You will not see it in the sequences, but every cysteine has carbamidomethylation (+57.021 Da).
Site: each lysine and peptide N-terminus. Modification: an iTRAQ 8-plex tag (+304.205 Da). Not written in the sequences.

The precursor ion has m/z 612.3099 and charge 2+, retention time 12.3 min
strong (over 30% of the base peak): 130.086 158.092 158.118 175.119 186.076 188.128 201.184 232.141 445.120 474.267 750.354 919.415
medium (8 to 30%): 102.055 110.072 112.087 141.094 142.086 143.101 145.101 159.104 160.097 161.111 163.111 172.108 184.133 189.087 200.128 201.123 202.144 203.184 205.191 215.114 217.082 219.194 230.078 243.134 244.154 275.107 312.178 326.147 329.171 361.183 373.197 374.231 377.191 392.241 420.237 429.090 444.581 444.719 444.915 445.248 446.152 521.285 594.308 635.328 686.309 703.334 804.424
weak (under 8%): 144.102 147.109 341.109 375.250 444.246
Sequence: SENDLEGR (confidence 0.99)
PTMs: only the fixed ones
Chemical formula: C42[13C]7H82N15[15N]O20
Calculated monoisotopic mass: 1222.6096 Da
Precursor mass error: -3.6 ppm
Share of listed intensity explained: 35%
Order not shown by the fragments: none
Labelled peaks: y1 +R = 175.119; y2 +G = 232.141; y3 +E = 361.183; y4 +L = 474.267; y6 +ND = 703.334; b1 +S = 392.241; b2 +E = 521.285; b3 +N = 635.328; b4 +D = 750.354; y1-NH3 = 158.092; y2-NH3 = 215.114; y6-NH3 = 686.309; imm E = 102.055; imm R-NH3 = 112.087

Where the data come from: The material is from Rattus rattus. Experimental condition: material: INS-1E insulinoma cells; strain: INS-1E. Proteolysis was carried out with trypsin. Instrument: LTQ Orbitrap Velos; fragmentation: HCD.